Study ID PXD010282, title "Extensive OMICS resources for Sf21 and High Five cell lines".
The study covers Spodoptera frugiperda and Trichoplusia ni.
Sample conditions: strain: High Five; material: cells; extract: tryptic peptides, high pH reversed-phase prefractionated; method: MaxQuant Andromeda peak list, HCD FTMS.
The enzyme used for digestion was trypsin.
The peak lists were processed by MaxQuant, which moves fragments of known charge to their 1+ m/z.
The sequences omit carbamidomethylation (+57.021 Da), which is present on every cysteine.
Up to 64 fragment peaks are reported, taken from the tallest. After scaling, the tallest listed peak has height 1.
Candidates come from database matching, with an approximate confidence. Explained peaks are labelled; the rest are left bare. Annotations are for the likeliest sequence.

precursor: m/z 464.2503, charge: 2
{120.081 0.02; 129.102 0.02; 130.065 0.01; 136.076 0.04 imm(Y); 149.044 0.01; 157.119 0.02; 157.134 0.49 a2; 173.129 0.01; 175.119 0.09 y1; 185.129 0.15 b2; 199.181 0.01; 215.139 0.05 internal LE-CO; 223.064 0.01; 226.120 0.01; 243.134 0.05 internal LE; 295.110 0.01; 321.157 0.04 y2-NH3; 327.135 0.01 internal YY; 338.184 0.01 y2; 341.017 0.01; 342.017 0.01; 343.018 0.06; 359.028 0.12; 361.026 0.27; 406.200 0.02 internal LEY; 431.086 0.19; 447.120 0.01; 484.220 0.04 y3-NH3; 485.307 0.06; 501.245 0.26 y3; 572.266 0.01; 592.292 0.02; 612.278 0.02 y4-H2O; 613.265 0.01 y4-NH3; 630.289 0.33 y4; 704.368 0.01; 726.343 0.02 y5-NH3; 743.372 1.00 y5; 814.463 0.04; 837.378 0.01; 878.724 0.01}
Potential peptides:
- AILEYYR 98%
Modifications: none | Formula: C44H66N10O12 | Precursor error: -0.1 ppm | Matched intensity: 73% | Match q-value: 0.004 | Measured neutral mass: 926.486 Da